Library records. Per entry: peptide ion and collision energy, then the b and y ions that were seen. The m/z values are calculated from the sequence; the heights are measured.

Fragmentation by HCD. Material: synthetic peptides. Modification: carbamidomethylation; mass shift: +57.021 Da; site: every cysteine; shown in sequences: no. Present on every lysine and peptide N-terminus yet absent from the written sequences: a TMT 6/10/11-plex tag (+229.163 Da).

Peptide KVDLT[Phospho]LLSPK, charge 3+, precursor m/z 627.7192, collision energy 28
237.168	5	y2++
280.684	2	y3++
294.218	4	b1++
343.752	4	b2++
376.276	19	y1
401.265	100	b3++
457.807	24	b4++
473.328	65	y2
548.314	7	b5++
560.361	59	y3
604.856	8	b6++
661.398	50	b7++
673.445	30	y4
704.914	7	b8++
786.529	24	y5
801.523	2	b3

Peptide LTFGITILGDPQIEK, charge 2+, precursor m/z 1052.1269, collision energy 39
343.254	37	b1
376.276	37	y1
444.302	33	b2
505.318	27	y2
591.370	19	b3
618.402	18	y3
648.392	53	b4
728.435	2	y11++
746.461	5	y4
761.476	31	b5
843.514	100	y5
862.524	35	b6
975.608	12	b7
1015.562	9	y7
1088.692	8	b8
1128.646	7	y8
1145.713	3	b9
1241.730	2	y9
1260.740	19	b10
1342.778	3	y10
1485.851	1	b12
1512.883	1	y12

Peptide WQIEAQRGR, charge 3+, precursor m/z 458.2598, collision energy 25
175.119	7	y1
232.140	9	y2
294.172	100	y5++
358.694	3	y6++
388.242	3	y3
416.250	8	b1
479.265	8	y8++
516.300	2	y4
544.308	51	b2
571.319	14	b7++
587.337	6	y5
599.830	12	b8++
657.392	25	b3
716.380	3	y6
786.435	45	b4
857.472	3	b5